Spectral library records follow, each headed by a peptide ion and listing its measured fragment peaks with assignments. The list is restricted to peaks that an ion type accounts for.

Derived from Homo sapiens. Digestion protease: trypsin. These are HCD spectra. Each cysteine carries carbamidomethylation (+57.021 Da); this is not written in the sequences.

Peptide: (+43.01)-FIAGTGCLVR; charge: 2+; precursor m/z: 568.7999
MZ: 191.082; abundance: 54; ann: b1
MZ: 304.165; abundance: 36; ann: b2
MZ: 375.201; abundance: 7; ann: b3
MZ: 604.323; abundance: 18; ann: y5
MZ: 705.372; abundance: 15; ann: y6
MZ: 744.382; abundance: 7; ann: y7-H2O
MZ: 762.392; abundance: 97; ann: y7
MZ: 815.420; abundance: 19; ann: y8-H2O
MZ: 833.429; abundance: 100; ann: y8
MZ: 946.512; abundance: 16; ann: y9
Assignment confidence: firm

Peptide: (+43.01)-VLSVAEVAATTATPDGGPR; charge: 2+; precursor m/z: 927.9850
MZ: 256.166; abundance: 22; ann: b2
MZ: 325.187; abundance: 59; ann: b3-H2O
MZ: 343.198; abundance: 21; ann: b3
MZ: 386.215; abundance: 51; ann: y4
MZ: 424.256; abundance: 100; ann: b4-H2O
MZ: 442.268; abundance: 51; ann: b4
MZ: 513.305; abundance: 75; ann: b5
MZ: 598.294; abundance: 100; ann: y6
MZ: 642.346; abundance: 76; ann: b6
MZ: 699.341; abundance: 74; ann: y7
MZ: 741.411; abundance: 78; ann: b7
MZ: 770.377; abundance: 63; ann: y8
MZ: 812.454; abundance: 55; ann: b8
MZ: 871.424; abundance: 61; ann: y9
MZ: 972.474; abundance: 79; ann: y10
MZ: 1043.510; abundance: 77; ann: y11
MZ: 1114.545; abundance: 93; ann: y12
MZ: 1213.610; abundance: 37; ann: y13
MZ: 1342.658; abundance: 27; ann: y14
MZ: 1413.699; abundance: 47; ann: y15
Assignment confidence: firm